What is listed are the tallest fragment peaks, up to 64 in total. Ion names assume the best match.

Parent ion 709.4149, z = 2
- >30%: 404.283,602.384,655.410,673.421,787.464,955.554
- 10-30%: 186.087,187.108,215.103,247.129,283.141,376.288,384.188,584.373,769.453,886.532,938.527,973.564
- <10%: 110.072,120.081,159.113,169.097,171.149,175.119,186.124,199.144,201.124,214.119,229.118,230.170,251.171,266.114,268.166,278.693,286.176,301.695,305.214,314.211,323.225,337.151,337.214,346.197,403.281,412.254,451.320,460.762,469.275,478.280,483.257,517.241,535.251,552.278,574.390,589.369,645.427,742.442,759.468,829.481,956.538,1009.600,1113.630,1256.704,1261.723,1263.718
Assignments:
internal VS-CO: 159.113
internal VS-H2O: 169.097
internal VV-CO: 171.149
internal AN: 186.087
internal NV-CO: 186.124
internal VS: 187.108
internal VV: 199.144
internal NV: 214.119
internal VD: 215.103
y2-H2O: 229.118
y2: 247.129
internal VSV-H2O: 268.166
internal VSV: 286.176
tag ion: 305.214
y3: 346.197
a1: 376.288
internal PTAN: 384.188
b1: 404.283
internal PTANV: 483.257
a3: 574.390
b3-H2O: 584.373
b3: 602.384
a4: 645.427
b4-H2O: 655.410
b4: 673.421
a5: 759.468
b5-H2O: 769.453
b5: 787.464
b6: 886.532
b7-H2O: 955.554
b7-NH3: 956.538
b7: 973.564
Proposed sequence: [+304.2071]-VPTANVSVVDL (almost certain, 99%)
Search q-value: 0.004
Source protein: Glyceraldehyde-3-phosphate dehydrogenase (GAPDH, P04406)
Location: 235-245
Measured neutral mass: 1416.815 Da
Order not fixed by the main ion series: P2-T3, D10-L11

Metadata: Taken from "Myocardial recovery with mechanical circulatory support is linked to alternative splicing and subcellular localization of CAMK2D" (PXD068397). The sample was taken from Homo sapiens. Digestion was done with trypsin. The mass spectrometer was Q Exactive HF-X. Fragment m/z values are singly charged equivalents where a charge could be assigned, and as recorded otherwise.